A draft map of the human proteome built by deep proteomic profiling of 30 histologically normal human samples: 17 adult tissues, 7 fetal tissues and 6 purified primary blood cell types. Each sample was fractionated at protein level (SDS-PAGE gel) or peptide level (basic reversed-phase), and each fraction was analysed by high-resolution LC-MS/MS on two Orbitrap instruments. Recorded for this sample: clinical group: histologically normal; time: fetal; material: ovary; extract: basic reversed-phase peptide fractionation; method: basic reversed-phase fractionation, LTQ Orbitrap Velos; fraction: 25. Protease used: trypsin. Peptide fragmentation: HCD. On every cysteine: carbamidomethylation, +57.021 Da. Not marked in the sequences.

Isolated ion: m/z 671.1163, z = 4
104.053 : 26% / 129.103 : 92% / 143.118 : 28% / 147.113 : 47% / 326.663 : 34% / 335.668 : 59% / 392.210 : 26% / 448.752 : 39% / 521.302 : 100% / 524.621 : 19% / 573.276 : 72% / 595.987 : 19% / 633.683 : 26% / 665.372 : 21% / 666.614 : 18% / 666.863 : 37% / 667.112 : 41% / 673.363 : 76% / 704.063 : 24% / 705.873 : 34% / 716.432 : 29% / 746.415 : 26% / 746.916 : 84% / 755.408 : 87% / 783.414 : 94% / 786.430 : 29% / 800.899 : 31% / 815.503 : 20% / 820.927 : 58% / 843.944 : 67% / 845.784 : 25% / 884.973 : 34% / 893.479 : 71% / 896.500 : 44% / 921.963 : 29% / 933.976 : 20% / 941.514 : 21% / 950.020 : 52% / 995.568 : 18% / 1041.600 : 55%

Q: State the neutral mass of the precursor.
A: 2680.436 Da, from (m/z − 1.00728) × 4.

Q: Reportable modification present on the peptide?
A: No reportable modification.

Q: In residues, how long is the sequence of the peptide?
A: Peptide length = 24 residues.

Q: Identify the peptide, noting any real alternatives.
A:
- NRSNTPILVDGKDVMPEVNKVLDK [99%]

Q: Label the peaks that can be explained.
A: {"104.053": "imm(M)", "129.103": "y1-H2O+", "147.113": "y1+", "326.663": "b6-H2O++", "335.668": "b6++", "392.210": "b7++", "448.752": "b8++", "521.302": "y9++", "524.621": "y14+++", "573.276": "b5+", "595.987": "y16+++", "633.683": "y17+++", "666.614": "prec-H2O++++", "666.863": "prec-NH3++++", "667.112": "prec-NH3++++ M+1", "705.873": "b13++", "716.432": "y6+", "755.408": "b14++", "783.414": "b7+", "786.430": "y14++", "815.503": "y7+", "820.927": "b15++", "843.944": "y15++", "845.784": "b23+++", "893.479": "y16++", "896.500": "b8+", "933.976": "b17++", "941.514": "y17-NH3++", "950.020": "y17++", "995.568": "b9+", "1041.600": "y9+"}

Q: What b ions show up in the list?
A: b5, b6, b7, b8, b9, b13, b14, b15, b17 and b23.

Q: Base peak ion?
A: What appears at m/z 521.302 is y9++, namely the last 9 residues (PEVNKVLDK), charge 2+.

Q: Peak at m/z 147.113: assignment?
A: m/z 147.113: y1+, the last residue (K), charge 1+.

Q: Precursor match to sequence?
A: The calculated m/z is 671.1127, so the error is +5.3 ppm.